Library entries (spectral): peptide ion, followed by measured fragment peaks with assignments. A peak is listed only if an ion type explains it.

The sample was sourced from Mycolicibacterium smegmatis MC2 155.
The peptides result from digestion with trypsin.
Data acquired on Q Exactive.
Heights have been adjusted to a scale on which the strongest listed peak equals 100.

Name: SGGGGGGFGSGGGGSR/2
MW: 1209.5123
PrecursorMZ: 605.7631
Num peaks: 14
115.050 12 int GG
120.081 17 Imm-F
145.061 24 b(2)
175.118 22 y(1)
202.082 18 b(3)
355.138 16 b(6)-H2O
412.157 16 b(7)-H2O
490.235 38 y(6)
577.268 30 y(7)
634.290 100 y(8)
781.352 30 y(9)
838.372 28 y(10)
895.403 29 y(11)
952.410 17 y(12)
Probability correct: 0.99